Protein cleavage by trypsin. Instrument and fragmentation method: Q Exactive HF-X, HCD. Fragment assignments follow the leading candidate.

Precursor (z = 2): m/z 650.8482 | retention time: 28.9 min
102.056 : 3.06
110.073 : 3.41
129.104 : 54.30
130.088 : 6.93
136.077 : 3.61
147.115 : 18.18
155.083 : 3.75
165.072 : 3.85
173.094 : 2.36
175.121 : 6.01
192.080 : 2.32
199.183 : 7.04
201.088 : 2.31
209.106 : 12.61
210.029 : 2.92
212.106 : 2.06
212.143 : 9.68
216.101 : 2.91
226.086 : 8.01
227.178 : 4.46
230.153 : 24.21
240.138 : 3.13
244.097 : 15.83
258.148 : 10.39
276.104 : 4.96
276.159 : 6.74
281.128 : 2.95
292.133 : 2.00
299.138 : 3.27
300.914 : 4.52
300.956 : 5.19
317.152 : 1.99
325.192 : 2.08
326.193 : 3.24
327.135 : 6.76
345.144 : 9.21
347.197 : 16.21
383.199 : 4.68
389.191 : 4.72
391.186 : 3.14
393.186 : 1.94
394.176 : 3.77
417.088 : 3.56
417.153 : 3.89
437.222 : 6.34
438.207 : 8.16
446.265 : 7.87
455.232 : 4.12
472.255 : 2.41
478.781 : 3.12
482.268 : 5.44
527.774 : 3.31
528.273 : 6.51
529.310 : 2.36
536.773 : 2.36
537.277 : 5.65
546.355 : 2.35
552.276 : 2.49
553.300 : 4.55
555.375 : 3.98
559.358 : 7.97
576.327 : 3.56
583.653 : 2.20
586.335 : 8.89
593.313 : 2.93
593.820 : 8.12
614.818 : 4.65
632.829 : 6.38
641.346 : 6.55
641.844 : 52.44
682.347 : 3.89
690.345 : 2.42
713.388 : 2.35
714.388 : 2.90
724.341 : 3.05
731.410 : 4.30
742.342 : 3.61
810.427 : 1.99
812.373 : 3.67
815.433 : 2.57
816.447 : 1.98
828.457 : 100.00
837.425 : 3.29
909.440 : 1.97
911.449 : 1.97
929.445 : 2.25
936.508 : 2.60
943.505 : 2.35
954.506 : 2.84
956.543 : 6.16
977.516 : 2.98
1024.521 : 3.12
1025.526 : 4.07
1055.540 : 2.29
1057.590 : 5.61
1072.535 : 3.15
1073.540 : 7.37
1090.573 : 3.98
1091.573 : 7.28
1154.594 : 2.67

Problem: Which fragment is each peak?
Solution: 147.115 [y1 +K], 276.159 [y2 +E], 347.197 [y3 +A], 446.265 [y4 +V], 559.358 [y5 +I], 731.410 [y7 +GD], 828.457 [y8 +P], 956.543 [y9 +K], 478.781 [y9++], 1057.590 [y10 +T], 529.310 [y10++], 586.335 [y11++ +N], 244.097 [b2 +EN], 345.144 [b3 +T], 742.342 [b7], 954.506 [b9 +IV], 1025.526 [b10 +A], 1154.594 [b11 +E], 129.104 [y1-H2O], 130.088 [y1-NH3], 258.148 [y2-H2O], 713.388 [y7-H2O], 714.388 [y7-NH3], 226.086 [b2-H2O], 327.135 [b3-H2O], 455.232 [b4-H2O], 552.276 [b5-H2O], 724.341 [b7-H2O], 837.425 [b8-H2O], 936.508 [b9-H2O], 102.056 [a1], 216.101 [a2], 317.152 [a3], 641.844 [precursor-H2O++], 155.083 [internal PG], 173.094 [internal AE-CO], 201.088 [internal AE], 212.143 [internal TK-H2O], 230.153 [internal TK], 383.199 [internal PGDI], 482.268 [internal PGDIV], 553.300 [internal PGDIVA]

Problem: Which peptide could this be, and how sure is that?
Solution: ENTKPGDIVAEK
Match confidence: 99%
Other contenders: none close

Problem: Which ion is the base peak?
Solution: Ion: y8. m/z: 828.457. Corresponds to the last 8 residues (PGDIVAEK), charge 1+.

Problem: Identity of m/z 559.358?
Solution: m/z 559.358: y5, the last 5 residues (IVAEK), charge 1+.

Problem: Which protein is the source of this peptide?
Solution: Glycosyltransferase family 2 protein (KII88_09670, A0AB35G1L2, Leuconostoc gelidum), residues 218 to 229 (other genes whose proteins hold it: 2).